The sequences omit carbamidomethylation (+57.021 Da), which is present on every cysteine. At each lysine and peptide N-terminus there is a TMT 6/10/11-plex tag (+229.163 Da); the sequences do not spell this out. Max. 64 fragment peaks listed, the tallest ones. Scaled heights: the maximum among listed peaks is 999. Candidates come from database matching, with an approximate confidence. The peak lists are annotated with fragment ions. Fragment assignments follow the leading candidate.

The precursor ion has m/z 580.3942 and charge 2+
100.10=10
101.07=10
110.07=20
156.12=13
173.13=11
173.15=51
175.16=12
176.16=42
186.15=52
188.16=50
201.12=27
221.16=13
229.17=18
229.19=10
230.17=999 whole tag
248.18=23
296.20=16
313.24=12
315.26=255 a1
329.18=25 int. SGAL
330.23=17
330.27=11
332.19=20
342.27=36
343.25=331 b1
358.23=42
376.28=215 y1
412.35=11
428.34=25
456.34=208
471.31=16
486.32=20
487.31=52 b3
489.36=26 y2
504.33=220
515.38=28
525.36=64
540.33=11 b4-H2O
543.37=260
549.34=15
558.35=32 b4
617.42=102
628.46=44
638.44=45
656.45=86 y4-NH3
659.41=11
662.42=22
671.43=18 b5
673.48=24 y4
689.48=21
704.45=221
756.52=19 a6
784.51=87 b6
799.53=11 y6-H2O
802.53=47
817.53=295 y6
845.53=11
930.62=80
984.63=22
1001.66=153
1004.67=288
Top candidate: LSGALIK [85%]
PTMs: only the fixed ones
Molecular formula: C48[13C]8H100N10[15N]2O13
Precursor error: -0.3 ppm
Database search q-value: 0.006
Organism: Homo sapiens
Observed mass: 1158.774 Da

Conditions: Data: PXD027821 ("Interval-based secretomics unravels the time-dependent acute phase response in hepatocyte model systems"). Sample organism: Homo sapiens. Sample conditions: material: secretome (cell culture supernatant). Proteolysis: trypsin. The peptides were measured on Q Exactive.